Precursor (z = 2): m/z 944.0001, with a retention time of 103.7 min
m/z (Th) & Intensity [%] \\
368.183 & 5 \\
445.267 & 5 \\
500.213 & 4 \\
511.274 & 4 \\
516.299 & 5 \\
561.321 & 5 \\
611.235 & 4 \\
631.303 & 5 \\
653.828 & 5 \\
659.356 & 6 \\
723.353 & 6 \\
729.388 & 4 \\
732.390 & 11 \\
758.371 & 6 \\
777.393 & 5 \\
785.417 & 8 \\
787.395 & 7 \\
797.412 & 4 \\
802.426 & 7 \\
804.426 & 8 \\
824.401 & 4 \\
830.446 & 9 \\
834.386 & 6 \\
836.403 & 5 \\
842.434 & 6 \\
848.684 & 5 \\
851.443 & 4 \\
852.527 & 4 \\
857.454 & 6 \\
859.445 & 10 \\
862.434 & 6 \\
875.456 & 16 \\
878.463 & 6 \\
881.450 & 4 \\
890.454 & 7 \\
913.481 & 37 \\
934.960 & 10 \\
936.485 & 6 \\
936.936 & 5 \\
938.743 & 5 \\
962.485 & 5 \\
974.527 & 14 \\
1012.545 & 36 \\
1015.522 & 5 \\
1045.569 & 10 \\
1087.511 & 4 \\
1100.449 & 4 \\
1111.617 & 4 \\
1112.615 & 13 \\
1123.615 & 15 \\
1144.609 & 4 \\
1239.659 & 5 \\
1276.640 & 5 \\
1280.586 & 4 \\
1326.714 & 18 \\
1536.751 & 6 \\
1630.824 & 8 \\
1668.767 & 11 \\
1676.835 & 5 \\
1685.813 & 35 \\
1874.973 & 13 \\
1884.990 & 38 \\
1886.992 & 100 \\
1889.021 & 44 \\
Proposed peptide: AVSFK(fo)SQVVAGTNYFIK
Confidence: probable
Alternative assignments: nothing close
Molecular formula: C88H135N21O25
Precursor mass error: -4.3 ppm
Share of listed intensity explained: 42%
Bond coverage: 8 of 16
Protein match: Cystatin-B (CSTB, P04080)
Organism: Homo sapiens
Precursor neutral mass: 1885.986 Da
Peak identities: y6+ (785.417), y7+ (842.434), y8+ (913.481), y9+ (1012.545), y10+ (1111.617), y11+ (1239.659), y12+ (1326.714), b8+ (875.456), b9+ (974.527), b10+ (1045.569), b13++ (659.356), b6-NH3+ (631.303), b7-H2O+ (758.371), b8-H2O+ (857.454), b16-NH3++ (862.434), precursor+ (1886.992)

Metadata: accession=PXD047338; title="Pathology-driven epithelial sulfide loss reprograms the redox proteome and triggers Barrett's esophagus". The sample is from Homo sapiens. Sample conditions: material: esophageal biopsy. The digesting enzyme was trypsin. Acquisition was done on timsTOF Pro 2.